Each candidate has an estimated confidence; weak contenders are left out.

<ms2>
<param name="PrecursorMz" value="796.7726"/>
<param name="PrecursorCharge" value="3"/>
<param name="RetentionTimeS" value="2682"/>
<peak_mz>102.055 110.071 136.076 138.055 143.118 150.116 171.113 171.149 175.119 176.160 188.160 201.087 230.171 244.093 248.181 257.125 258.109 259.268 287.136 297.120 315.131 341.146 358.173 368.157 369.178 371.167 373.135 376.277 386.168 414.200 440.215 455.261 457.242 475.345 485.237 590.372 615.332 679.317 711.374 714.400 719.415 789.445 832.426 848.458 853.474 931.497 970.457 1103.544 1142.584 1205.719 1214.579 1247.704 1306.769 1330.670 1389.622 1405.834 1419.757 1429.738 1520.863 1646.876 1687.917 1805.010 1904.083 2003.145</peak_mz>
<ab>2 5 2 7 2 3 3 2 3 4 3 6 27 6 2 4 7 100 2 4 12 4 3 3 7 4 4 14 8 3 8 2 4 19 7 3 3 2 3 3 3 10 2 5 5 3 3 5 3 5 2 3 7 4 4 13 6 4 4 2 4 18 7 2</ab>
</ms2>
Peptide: AGGEAVVVQGDVTK[TMT6plex]EEDVK[TMT6plex] (high, 99%)
PTMs: a TMT 6/10/11-plex tag on K14 and a TMT 6/10/11-plex tag on K19 | Elemental formula: C97[13C]8H176N24[15N]2O36 | Error: +0.4 ppm | Explained intensity: 47% | Bonds covered: 15 of 18 | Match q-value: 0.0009 | From protein: Glucose 1-dehydrogenase (gdh, P12310) | Residues: 55-73 | Protein's organism: Bacillus subtilis | Residues whose order the peaks leave open: A1-E4
Annotated peaks: immonium E = 102.055 | intact tag = 230.171 | int GGE = 244.093 | int GEA = 258.109 | a4+ = 287.136 | b4-H2O+ = 297.120 | b4+ = 315.131 | a5+ = 358.173 | b5-H2O+ = 368.157 | y1+ = 376.277 | b5+ = 386.168 | a6+ = 457.242 | y2+ = 475.345 | b6+ = 485.237 | y3+ = 590.372 | y4+ = 719.415 | y10++ = 789.445 | y5+ = 848.458 | y11++ = 853.474 | y6+ = 1205.719 | y7+ = 1306.769 | y8+ = 1405.834 | y9+ = 1520.863 | y11-H2O+ = 1687.917 | y12+ = 1805.010 | y13+ = 1904.083 | y14+ = 2003.145

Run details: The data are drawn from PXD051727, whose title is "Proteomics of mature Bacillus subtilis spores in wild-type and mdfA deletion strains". The sample derives from Bacillus subtilis PY79. Protein cleavage by trypsin. Run on Orbitrap Fusion.